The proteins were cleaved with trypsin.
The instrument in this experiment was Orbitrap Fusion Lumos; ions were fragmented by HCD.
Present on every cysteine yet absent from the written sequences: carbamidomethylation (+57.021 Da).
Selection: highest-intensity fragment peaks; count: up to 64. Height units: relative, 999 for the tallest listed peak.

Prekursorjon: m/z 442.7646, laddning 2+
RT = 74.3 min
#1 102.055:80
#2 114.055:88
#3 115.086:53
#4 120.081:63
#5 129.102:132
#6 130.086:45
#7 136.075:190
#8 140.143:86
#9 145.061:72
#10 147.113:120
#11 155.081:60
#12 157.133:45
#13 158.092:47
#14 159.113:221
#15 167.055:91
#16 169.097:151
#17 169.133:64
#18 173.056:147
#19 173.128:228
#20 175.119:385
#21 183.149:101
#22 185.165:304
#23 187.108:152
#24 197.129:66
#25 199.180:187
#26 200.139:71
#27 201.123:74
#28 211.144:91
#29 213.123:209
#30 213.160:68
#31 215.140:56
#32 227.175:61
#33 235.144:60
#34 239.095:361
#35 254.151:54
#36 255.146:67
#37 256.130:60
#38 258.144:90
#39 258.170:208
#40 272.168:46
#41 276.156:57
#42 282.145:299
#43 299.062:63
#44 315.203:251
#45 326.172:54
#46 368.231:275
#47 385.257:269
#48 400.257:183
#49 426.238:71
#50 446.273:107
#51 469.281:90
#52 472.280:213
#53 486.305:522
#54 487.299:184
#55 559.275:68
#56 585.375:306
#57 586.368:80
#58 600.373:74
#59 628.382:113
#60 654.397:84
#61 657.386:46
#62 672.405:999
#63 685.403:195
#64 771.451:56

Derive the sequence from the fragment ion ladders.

Precursor neutral mass is 883.515 Da (m/z 442.7646, charge state 2+).

y series (read from the C-terminus; start 19.018, water plus a proton):
y1 175.119: +156.101 = R
y3 385.257: +210.138 = a gap, perhaps L/I + P
y4 486.305: +101.048 = T
y5 585.375: +99.070 = V
y6 672.405: +87.030 = S
Taking the last y ion from MH+ leaves 212.12 = a gap that this step does not resolve

b ladder as read from the N-terminus, with a proton (1.007) as the base:
b1 114.055: +113.048 = A with the terminal +42.01
b2 213.123: +99.068 = V

That gives (ac)-AVSVT[210.138 Da]R; these steps do not settle the rest.

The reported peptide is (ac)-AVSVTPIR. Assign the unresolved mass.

The gap of 210.138 is PI, calculated 210.137.
Its calculated mass is 883.513 Da, and the precursor gives 883.515.

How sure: confident
Identified fragments:
175.119,y1
385.257,y3
486.305,y4
585.375,y5
672.405,y6
114.055,b1
213.123,b2
158.092,y1-NH3
368.231,y3-NH3
469.281,y4-NH3
235.144,y4-NH3++
654.397,y6-H2O
282.145,b3-H2O